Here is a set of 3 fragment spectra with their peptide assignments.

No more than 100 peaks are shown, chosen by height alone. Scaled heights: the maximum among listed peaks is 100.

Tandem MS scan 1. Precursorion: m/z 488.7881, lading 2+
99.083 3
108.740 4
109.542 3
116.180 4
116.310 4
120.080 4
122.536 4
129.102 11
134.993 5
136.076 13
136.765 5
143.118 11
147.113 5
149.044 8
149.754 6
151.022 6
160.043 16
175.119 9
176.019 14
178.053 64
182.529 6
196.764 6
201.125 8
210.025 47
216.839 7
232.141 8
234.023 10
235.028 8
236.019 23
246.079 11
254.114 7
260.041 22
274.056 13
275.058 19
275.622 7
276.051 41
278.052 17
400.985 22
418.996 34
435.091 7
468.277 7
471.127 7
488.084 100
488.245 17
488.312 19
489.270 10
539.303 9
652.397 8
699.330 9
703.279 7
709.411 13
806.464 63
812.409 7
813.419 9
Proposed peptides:
- GLPGLAVHGR (99%)
Mods: none; Molecular formula: C43H73N15O11; Mass error: +0.3 ppm; Share of listed intensity explained: 16%; Backbone bonds with an ion: 7 of 9; Neutral mass: 975.562 Da
Ions assigned: 175.119 (y1), 232.141 (y2), 468.277 (y4), 539.303 (y5), 652.397 (y6), 709.411 (y7), 806.464 (y8), 143.118 (a2)

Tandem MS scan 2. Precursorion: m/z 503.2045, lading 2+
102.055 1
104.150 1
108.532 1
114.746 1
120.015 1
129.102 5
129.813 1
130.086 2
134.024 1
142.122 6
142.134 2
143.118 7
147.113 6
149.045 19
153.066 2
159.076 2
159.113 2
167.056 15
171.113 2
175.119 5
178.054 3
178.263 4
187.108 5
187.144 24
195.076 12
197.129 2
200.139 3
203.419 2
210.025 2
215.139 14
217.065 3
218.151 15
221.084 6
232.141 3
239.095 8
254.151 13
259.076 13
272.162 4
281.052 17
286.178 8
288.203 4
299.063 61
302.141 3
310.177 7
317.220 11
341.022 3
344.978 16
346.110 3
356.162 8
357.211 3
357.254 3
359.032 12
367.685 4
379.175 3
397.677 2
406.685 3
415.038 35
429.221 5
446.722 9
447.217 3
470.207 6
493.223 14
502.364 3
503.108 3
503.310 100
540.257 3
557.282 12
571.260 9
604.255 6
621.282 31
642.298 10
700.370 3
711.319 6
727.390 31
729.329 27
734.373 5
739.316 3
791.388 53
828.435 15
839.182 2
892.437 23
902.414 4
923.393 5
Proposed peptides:
- [Acetyl]-SM[Oxidation]SATC[Carbamidomethyl]YK (90%)
Mods: acetylation on the N-terminus, oxidation on M2 and carbamidomethylation on C6; Molecular formula: C40H64N10O16S2; Mass error: +0.1 ppm; Share of listed intensity explained: 13%; Backbone bonds with an ion: 6 of 7; From protein: CCHC-type zinc finger nucleic acid binding protein (CNBP, Q8T8R1); Location: 2-9; Neutral mass: 1004.394 Da
Ions assigned: 147.113 (y1), 310.177 (y2), 470.207 (y3), 571.260 (y4), 642.298 (y5), 729.329 (y6), 129.102 (y1-H2O), 130.086 (y1-NH3), 711.319 (y6-H2O), 356.162 (y6-H2O++), 259.076 (b2-H2O), 346.110 (b3-H2O), 102.055 (a1)

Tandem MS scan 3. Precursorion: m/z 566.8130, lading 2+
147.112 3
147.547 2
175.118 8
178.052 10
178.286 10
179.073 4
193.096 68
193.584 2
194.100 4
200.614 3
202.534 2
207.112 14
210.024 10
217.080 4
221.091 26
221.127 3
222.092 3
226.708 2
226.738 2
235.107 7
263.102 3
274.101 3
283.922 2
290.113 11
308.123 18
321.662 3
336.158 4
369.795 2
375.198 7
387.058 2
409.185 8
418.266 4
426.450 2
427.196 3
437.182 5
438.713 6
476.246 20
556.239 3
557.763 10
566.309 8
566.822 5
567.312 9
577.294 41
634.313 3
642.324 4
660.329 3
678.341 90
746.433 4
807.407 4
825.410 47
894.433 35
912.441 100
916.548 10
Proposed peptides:
- SEGLQTVSALK (90%)
Mods: none; Molecular formula: C48H85N13O18; Mass error: -1.9 ppm; Share of listed intensity explained: 4%; Backbone bonds with an ion: 5 of 10; From protein: Cullin-2 (Cul2, Q9V9R2); Location: 334-344; Neutral mass: 1131.611 Da
Ions assigned: 147.112 (y1), 418.266 (y4), 746.433 (y7), 916.548 (y9), 217.080 (b2), 274.101 (b3)

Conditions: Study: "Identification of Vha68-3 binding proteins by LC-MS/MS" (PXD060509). The material is from Drosophila melanogaster. HA-tag immunoprecipitation from transfected S2 cells; SDS-PAGE, in-gel trypsin digestion, StageTip desalting; Easy-nLC 1200 C18 nanoLC, Orbitrap Fusion Lumos DDA with HCD; label-free quantification. Digested with trypsin. Which instrument? Orbitrap Fusion Lumos. Fragment m/z values are singly charged equivalents where a charge could be assigned, and as recorded otherwise.